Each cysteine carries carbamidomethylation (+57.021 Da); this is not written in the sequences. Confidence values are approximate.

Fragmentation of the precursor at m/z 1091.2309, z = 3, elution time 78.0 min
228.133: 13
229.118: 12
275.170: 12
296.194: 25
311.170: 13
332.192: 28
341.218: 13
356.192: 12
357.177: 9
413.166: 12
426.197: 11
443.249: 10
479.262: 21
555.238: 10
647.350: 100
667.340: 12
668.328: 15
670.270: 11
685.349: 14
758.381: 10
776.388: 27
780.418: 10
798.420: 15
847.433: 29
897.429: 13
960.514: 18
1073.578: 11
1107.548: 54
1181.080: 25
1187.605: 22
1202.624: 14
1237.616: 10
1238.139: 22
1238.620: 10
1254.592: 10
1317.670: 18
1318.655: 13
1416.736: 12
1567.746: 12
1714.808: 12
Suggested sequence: LTVEQNIIFPNVDEDKVDELLAEPAFGAGK
Est. probability: 99%
Other candidates: nothing close
Formula: C147H231N35O49
Precursor mass error: +1.5 ppm
Backbone bonds with an ion: 16 of 29
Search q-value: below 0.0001
Source protein: Ferredoxin--nitrite reductase, chloroplastic (PTTT1_LOCUS13892, A0A8J9SIH4)
Measured neutral mass: 3270.671 Da
Order not shown by the fragments: L1-E4, Q5-N6, P10-K16, P24-A25, A28-K30
Peak identities: 275.170: y3+; 332.192: y4+; 479.262: y5+; 647.350: y7+; 776.388: y8+; 847.433: y9+; 960.514: y10+; 1073.578: y11+; 1202.624: y12+; 1317.670: y13+; 1416.736: y14+; 1107.548: y21++; 1181.080: y22++; 1237.616: y23++; 443.249: b4+; 685.349: b6+; 798.420: b7+; 758.381: y8-H2O+; 296.194: b3-H2O+; 667.340: b6-H2O+; 668.328: b6-NH3+; 780.418: b7-H2O+; 228.133: internal NI; 229.118: internal VE; 311.170: internal PNV; 341.218: internal NII; 356.192: internal QNI; 357.177: internal VEQ; 426.197: internal PNVD; 555.238: internal PNVDE; 670.270: internal PNVDED

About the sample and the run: Sample from Phaeodactylum tricornutum. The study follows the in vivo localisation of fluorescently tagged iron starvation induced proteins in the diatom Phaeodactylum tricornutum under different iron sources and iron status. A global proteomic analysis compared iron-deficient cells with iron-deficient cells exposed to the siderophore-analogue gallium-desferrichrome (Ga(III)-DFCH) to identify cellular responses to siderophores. Recorded for this sample: material: cells. Cleavage enzyme: trypsin. These spectra were measured on Q Exactive Plus.